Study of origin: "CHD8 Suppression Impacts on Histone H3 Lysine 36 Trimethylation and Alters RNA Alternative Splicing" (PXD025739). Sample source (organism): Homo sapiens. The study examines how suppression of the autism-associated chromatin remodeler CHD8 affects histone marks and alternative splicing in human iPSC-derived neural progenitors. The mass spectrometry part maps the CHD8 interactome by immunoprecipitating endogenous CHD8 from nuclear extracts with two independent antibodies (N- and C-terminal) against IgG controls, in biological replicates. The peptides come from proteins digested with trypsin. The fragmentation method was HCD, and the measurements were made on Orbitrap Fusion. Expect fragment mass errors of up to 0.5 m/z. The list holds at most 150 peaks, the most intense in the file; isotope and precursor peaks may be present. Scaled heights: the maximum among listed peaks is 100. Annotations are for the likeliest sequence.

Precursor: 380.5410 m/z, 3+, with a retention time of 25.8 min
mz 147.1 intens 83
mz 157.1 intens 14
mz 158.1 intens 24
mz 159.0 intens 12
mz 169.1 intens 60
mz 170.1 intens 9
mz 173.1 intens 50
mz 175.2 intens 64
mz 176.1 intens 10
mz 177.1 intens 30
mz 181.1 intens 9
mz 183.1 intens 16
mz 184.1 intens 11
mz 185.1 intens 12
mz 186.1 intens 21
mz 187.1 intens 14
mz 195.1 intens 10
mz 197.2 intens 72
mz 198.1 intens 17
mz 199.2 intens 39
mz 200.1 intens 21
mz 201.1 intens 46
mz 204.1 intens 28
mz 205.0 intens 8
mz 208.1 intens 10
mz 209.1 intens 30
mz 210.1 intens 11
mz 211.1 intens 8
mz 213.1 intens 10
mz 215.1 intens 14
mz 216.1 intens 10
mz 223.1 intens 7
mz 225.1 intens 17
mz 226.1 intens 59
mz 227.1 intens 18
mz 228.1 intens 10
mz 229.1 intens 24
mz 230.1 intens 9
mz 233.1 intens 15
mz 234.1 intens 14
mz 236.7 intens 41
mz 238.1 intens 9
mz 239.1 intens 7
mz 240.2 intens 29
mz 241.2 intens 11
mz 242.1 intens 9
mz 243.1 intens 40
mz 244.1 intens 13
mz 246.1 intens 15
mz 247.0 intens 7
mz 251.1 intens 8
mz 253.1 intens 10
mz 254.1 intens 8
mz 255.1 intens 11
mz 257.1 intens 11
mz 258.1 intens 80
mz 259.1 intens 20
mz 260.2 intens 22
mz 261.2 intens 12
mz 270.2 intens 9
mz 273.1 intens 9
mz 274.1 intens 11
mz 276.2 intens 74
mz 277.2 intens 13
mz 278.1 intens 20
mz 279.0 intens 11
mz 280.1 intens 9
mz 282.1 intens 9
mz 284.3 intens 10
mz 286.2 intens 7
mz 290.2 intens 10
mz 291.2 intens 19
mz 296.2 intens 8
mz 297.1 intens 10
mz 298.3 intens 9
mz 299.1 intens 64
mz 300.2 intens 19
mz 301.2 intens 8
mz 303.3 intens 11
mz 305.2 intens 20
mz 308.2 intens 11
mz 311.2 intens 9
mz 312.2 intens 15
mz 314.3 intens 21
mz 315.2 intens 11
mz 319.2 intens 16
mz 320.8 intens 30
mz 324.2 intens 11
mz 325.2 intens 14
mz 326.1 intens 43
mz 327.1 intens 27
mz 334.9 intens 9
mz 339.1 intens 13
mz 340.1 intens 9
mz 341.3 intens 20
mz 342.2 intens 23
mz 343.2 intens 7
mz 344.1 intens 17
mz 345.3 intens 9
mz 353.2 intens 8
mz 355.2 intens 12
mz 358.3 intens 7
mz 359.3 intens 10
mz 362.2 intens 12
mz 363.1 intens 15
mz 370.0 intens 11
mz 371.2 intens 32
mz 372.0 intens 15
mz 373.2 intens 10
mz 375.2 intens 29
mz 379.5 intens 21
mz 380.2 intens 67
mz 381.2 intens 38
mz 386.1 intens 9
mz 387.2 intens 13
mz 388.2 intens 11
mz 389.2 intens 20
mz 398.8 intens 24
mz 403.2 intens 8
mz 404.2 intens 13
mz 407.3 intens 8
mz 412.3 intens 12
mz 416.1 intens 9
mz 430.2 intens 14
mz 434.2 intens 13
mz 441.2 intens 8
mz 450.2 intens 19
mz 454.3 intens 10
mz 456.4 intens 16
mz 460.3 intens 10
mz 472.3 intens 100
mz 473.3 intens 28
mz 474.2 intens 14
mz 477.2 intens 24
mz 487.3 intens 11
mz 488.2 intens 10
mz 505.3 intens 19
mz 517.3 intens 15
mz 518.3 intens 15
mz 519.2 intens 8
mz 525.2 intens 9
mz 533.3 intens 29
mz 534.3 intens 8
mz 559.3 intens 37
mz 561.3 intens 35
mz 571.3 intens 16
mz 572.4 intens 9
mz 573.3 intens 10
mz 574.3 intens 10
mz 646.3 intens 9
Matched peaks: 147.1 [y1], 276.2 [y2], 375.2 [y3], 472.3 [y4], 236.7 [y4++], 571.3 [y5], 286.2 [y5++], 441.2 [b3], 358.3 [y3-NH3], 299.1 [a2], 473.3 [y4 M+1]
Sequence: YYNKVPVEK
Conf.: moderate, 65%
Competing matches: something unlisted (very low, 35%)